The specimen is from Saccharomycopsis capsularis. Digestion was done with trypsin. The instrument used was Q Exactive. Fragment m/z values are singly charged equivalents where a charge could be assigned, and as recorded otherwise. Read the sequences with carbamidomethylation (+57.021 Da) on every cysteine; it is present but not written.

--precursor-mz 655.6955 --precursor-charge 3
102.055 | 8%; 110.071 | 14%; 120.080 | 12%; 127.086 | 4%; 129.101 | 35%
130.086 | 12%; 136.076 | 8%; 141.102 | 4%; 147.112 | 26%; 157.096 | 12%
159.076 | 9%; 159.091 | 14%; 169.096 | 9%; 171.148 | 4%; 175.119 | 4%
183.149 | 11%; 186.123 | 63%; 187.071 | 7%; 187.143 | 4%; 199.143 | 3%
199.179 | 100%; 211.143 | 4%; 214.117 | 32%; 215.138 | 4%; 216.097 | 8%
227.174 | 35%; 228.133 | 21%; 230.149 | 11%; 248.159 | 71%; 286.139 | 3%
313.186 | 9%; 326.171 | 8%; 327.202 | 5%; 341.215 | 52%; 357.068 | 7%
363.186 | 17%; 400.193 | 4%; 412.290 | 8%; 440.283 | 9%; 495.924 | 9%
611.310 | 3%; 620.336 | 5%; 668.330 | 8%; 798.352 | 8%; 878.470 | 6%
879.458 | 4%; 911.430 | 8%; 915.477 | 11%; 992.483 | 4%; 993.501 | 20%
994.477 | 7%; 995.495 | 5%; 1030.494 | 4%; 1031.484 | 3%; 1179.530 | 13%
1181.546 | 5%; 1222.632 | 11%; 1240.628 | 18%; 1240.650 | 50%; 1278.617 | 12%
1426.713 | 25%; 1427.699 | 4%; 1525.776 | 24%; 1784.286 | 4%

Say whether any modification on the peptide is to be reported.
Reportable modification: yes; deamidation on N16.

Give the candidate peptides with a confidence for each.
IINVVGEPIDERGPIN[Deamidated]TK
Confidence in the match: 99%

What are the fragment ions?
imm. E (102.06), y1-H2O (129.10), y1-NH3 (130.09), y1 (147.11), internal-VG (157.10), internal-GE-CO (159.08), internal-VV-CO (171.15), internal-PI-CO (183.15), internal-NV-CO (186.12), internal-GE (187.07), internal-VV (199.14), a2 (199.18), internal-PI (211.14), internal-NV (214.12), b2 (227.17), internal-IN (228.13), y2-H2O (230.15), y2 (248.16), internal-VGE (286.14), internal-NVV (313.19), internal-PID (326.17), internal-INV (327.20), b3 (341.22), y3 (363.19), a4 (412.29), b4 (440.28), internal-PIDER (611.31), internal-PIDERG (668.33), y8 (915.48), y11-H2O (1222.63), y11 (1240.65), y13 (1426.71), y14 (1525.78)

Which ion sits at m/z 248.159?
Ion: y2. m/z: 248.159. Corresponds to the last 2 residues (TK), charge 1+.

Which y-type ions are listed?
y1, y2, y3, y8, y11, y13 and y14.

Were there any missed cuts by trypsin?
Uncut after R12; total 1.

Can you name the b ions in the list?
b2, b3 and b4.